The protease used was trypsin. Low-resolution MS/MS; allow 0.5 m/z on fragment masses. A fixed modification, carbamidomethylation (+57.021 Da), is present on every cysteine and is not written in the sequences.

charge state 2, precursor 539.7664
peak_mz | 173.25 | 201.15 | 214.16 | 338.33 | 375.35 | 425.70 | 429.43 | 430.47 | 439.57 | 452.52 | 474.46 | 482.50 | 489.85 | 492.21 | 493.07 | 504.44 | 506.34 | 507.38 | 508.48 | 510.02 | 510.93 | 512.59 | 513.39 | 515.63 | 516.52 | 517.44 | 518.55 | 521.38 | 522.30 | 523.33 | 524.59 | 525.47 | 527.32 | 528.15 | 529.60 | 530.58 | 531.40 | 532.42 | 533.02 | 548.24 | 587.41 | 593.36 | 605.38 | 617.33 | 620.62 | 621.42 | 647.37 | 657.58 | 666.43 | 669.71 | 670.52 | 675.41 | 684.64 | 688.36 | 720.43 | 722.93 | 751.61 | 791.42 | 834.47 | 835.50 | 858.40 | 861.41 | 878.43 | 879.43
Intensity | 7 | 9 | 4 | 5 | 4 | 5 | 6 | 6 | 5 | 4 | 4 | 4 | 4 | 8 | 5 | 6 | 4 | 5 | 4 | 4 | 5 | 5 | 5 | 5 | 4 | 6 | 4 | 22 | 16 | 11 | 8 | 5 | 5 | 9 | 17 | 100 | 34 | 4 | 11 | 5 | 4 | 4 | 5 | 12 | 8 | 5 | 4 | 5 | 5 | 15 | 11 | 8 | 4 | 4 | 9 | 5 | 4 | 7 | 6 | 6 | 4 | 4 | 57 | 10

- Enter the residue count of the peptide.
  10 residues in total.

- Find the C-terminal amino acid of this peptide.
  K (lysine).

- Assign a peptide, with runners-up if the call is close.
  SLSADISEEK, 99%

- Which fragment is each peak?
  b2: 201.15
y4: 492.21
parent-H2O^2+: 530.58
y5: 605.38
y6: 720.43
y7: 791.42
y8-NH3: 861.41
y8: 878.43
y8 M+1: 879.43

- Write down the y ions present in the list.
  y4, y5, y6, y7 and y8.